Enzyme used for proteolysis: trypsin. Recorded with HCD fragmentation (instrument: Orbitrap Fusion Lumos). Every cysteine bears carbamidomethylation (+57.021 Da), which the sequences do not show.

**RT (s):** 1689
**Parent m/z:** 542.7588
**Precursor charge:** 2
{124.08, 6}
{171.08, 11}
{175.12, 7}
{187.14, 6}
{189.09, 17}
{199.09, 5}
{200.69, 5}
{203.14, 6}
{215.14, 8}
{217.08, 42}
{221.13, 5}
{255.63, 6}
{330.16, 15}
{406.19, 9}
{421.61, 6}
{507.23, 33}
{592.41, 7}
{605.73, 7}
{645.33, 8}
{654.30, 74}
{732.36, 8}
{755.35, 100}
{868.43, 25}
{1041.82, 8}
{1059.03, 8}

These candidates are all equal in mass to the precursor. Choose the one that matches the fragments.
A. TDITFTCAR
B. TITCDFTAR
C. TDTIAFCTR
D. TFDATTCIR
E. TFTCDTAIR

A; TDITFTCAR. Matched b and y ions per candidate: 8 for A, 2 for B, 4 for C, 1 for D and 1 for E.

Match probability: 99%
Explained peaks:
y6	755.35
y5	654.30
b2	217.08
y4	507.23
y7	868.43
a2	189.09
b3	330.16
y3	406.19
internal IT	215.14
y1	175.12
internal IT-28	187.14